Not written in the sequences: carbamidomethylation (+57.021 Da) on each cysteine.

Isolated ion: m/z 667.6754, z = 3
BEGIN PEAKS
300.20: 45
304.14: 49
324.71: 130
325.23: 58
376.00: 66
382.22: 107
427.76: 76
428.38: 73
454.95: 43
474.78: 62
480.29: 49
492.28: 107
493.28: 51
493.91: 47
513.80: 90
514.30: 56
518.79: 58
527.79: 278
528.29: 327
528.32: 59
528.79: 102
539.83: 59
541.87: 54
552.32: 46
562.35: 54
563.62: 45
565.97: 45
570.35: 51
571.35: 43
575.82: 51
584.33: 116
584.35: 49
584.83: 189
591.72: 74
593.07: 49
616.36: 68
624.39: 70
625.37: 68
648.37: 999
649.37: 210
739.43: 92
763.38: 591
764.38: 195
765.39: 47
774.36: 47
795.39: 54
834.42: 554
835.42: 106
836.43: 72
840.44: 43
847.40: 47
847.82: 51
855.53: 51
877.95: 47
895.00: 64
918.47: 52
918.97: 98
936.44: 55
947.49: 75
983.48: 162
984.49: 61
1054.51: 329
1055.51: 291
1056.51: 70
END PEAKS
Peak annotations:
| m/z | ion |
|---|---|
| 480.29 | y4 |
| 648.37 | y6 |
| 324.71 | y6++ |
| 763.38 | y7 |
| 382.22 | y7++ |
| 834.42 | y8 |
| 947.49 | y9 |
| 739.43 | b6 |
| 427.76 | b7++ |
| 983.48 | b8 |
| 492.28 | b8++ |
| 1054.51 | b9 |
| 527.79 | b9++ |
| 584.33 | b10++ |
| 649.37 | y6 13C |
| 764.38 | y7 13C |
| 835.42 | y8 13C |
| 984.49 | b8 13C |
Matches:
* FIDHLLDEALADPARASF (secure)
PTMs: none
Molecular formula: C91H137N23O28
Monoisotopic mass: 2000.0003 Da
Precursor mass error: +2.0 ppm
Share of listed intensity explained: 56%
Backbone bonds with an ion: 8 of 17
Protein: Xaa-Pro dipeptidase (PEPD, P12955)
Taxon: Homo sapiens
Observed mass: 2000.004 Da
Order not fixed by the main ion series: F1-L6, P13-A14, R15-F18

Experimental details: This sample is of Homo sapiens origin. Sample conditions: material: neural retina; clinical group: healthy (no visual impairment). Digestion of the proteins employed chymotrypsin. The instrument used was timsTOF Pro 2. MS2 resolution: low (0.5 m/z tolerance).